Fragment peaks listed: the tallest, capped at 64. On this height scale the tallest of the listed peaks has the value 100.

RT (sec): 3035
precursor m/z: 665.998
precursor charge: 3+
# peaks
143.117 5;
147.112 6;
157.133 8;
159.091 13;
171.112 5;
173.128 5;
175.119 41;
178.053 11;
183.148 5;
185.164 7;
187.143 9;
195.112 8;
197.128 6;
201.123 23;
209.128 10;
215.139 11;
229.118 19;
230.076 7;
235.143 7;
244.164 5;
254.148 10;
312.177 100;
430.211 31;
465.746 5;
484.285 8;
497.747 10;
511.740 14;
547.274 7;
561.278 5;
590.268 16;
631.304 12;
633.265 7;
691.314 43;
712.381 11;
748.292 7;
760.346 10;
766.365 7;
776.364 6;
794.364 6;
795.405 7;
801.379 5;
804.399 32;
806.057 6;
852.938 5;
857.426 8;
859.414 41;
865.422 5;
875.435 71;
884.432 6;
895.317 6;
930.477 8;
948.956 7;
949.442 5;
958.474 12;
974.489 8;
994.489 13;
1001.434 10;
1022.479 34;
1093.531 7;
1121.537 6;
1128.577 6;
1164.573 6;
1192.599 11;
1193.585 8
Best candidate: VEVRPMM(ox)YVALTYDHR
ID confidence: good
Could also be: VEVRPM(ox)MYVALTYDHR, speculative
These differ only in where the modification sits.
PTMs: oxidation on M7 | Formula: C88H138N24O25S2 | Monoisotopic mass: 1994.9706 Da | Bond coverage: 12 of 15 | Protein: Dihydrolipoyllysine-residue succinyltransferase component of 2-oxoglutarate dehydrogenase complex, mitochondrial (Dlst, Q01205) | Position in protein: 411-426 | Observed mass: 1994.972 Da
Fragment assignments, assuming the first: {"internal VA-CO": 143.117, "internal VA": 171.112, "y1": 175.119, "internal LT-CO": 187.143, "internal LT-H2O": 197.128, "a2": 201.123, "internal LT": 215.139, "b2": 229.118, "y2": 312.177, "b7 2+": 430.211, "b4": 484.285, "b8 2+": 511.740, "b9 2+": 561.278, "y4": 590.268, "y5": 691.314, "b6": 712.381, "y6": 804.399, "y7-H2O": 857.426, "b7": 859.414, "y7": 875.435, "y14 2+": 884.432, "y15 2+": 948.956, "b8-CH4SO": 958.474, "a8": 994.489, "b8": 1022.479, "b9": 1121.537, "b10-CH4SO": 1128.577}

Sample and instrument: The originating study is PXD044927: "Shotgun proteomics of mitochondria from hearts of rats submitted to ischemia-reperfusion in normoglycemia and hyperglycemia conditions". Species of origin: Rattus norvegicus. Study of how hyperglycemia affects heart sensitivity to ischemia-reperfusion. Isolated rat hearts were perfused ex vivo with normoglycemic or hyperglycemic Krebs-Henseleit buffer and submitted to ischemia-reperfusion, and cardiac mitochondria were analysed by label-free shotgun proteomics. Conditions of this sample: material: cardiac mitochondria; treatment: ex vivo ischemia-reperfusion; medium: hyperglycemic Krebs-Henseleit buffer. The proteins underwent trypsin digestion. Instrument: Q Exactive HF.